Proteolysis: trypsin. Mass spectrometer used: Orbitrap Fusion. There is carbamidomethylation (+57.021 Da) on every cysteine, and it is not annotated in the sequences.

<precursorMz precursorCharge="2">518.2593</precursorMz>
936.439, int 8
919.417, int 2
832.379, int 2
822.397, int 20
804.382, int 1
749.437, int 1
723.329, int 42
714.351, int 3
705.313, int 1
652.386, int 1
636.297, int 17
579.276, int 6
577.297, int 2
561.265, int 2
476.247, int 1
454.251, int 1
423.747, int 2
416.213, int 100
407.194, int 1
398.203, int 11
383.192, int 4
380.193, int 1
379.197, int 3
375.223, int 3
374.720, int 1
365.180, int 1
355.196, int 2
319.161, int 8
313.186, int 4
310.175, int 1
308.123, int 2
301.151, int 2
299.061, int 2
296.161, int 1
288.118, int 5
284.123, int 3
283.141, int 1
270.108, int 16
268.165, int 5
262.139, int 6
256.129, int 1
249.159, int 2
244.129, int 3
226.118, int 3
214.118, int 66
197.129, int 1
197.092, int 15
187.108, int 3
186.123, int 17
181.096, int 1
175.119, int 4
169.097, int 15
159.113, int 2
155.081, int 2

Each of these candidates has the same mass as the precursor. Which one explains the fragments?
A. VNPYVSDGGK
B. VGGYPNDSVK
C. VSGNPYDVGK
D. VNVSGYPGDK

D, VNVSGYPGDK. The number of matched b and y ions is 4 for A, 3 for B, 4 for C and 10 for D.

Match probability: 0.99
Labelled peaks:
262.139: y2
319.161: y3
416.213: y4
579.276: y5
636.297: y6
723.329: y7
822.397: y8
936.439: y9
214.118: b2
313.186: b3
244.129: y2-H2O
301.151: y3-H2O
398.203: y4-H2O
561.265: y5-H2O
705.313: y7-H2O
804.382: y8-H2O
919.417: y9-NH3
197.092: b2-NH3
296.161: b3-NH3
383.192: b4-NH3
186.123: a2
155.081: int. PG
159.113: int. VS-CO
169.097: int. VS-H2O
187.108: int. VS
270.108: int. PGD
308.123: int. SGY
407.194: int. VSGY